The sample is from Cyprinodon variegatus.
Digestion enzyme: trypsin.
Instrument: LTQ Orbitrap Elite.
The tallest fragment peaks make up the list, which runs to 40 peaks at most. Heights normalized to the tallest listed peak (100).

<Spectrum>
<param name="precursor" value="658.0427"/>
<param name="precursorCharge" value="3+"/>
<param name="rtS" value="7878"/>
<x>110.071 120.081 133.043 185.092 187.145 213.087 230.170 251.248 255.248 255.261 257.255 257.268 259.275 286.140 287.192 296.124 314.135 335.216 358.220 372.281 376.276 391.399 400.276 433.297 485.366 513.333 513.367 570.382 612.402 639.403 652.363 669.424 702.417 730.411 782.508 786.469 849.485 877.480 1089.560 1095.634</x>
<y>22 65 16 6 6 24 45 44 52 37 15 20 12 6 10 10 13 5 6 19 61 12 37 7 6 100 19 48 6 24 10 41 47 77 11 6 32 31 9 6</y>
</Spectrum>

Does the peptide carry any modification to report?
Yes. Modification(s): a TMT 6/10/11-plex tag on the N-terminus, carbamidomethylation on C5 and a TMT 6/10/11-plex tag on K14.

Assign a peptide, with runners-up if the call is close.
{"(+229.16)-GILGC(+57.02)FPDTIGVHK(+229.16)": "99%"}

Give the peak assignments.
110.071 Imm-H, 120.081 Imm-F, 133.043 Imm-C(cam), 185.092 PD-CO internal, 213.087 PD internal, 230.170 tag ion, 287.192 b1+, 296.124 PDT-H2O internal, 314.135 PDT internal, 335.216 y4++, 372.281 a2+, 376.276 y1+, 400.276 b2+, 485.366 a3+, 513.333 y2+, 570.382 b4+, 612.402 y3+, 652.363 prec-NH3+++, 669.424 y4+, 702.417 a5+, 730.411 b5+, 782.508 y5+, 849.485 a6+, 877.480 b6+, 1089.560 b8+, 1095.634 y8+

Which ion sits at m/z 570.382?
Ion: b4+. m/z: 570.382. Corresponds to the first 4 residues (GILG), charge 1+.